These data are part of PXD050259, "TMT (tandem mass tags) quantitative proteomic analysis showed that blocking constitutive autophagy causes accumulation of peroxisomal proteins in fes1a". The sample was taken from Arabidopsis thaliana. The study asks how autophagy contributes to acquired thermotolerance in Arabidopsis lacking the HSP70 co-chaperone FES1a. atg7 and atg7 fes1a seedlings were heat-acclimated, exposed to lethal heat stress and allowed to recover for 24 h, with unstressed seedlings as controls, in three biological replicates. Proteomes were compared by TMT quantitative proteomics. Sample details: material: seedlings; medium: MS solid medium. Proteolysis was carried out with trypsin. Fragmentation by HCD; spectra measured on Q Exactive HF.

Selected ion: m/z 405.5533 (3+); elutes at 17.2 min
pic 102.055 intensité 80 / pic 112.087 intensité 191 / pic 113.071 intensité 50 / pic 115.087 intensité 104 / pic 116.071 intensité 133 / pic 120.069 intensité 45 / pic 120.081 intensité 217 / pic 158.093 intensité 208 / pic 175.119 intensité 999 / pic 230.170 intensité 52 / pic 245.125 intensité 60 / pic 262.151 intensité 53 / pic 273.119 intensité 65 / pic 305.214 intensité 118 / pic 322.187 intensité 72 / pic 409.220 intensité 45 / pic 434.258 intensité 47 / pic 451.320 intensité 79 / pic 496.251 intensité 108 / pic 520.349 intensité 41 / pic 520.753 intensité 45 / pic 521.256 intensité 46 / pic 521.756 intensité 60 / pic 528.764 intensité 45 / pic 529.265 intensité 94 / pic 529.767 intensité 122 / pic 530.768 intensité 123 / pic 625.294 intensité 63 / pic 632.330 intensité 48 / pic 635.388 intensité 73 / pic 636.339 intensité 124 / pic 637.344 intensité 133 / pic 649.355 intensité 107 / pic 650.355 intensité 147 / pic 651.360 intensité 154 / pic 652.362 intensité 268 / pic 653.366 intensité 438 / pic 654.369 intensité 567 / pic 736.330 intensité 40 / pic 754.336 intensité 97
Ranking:
* [TMTpro]-REESFSR (almost certain)
Modified residues: a TMTpro tag on the N-terminus
Chemical formula: C45[13C]7H84N14[15N]2O17
Calculated mass: 1213.6376 Da
Bonds covered: 6 of 6
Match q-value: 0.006
Precursor neutral mass: 1213.638 Da
Residues whose order the peaks leave open: none
Ions assigned: 102.055 immonium E, 112.087 immonium R-NH3, 120.081 immonium F, 158.093 y(1)-NH3, 175.119 y(1), 245.125 y(2)-NH3, 262.151 y(2), 305.214 tag ion, 409.220 y(3), 496.251 y(4), 625.294 y(5), 736.330 y(6)-H2O, 754.336 y(6)